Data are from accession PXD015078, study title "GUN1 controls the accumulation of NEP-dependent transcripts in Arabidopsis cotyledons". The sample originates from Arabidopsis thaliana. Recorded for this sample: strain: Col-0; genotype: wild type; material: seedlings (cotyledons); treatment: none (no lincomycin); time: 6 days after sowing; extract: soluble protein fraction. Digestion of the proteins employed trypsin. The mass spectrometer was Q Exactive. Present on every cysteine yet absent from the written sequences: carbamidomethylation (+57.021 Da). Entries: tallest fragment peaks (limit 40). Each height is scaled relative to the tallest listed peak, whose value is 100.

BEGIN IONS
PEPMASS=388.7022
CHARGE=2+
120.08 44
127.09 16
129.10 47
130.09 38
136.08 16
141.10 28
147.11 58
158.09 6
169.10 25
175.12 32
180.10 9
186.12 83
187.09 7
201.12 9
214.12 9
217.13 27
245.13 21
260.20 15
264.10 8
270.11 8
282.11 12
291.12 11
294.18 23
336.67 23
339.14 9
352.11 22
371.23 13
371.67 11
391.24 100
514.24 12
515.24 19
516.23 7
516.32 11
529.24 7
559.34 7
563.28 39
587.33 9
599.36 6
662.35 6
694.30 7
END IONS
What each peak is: 147.11 (y1 +K) | 294.18 (y2 +F) | 391.24 (y3 +P) | 563.28 (y5 +GD) | 662.35 (y6 +V) | 214.12 (b2 +NV) | 129.10 (y1-H2O) | 130.09 (y1-NH3) | 186.12 (a2) | 217.13 (internal-PF-CO) | 245.13 (internal-PF) | 270.11 (internal-GDP) | 120.08 (immonium F)
Best hit: NVGDPFK, 0.95
Elemental formula: C35H53N9O11
Mass error: +4.4 ppm
Matched intensity: 58%
Bonds covered: 5 of 6
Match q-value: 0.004
Order not shown by the fragments: G3-D4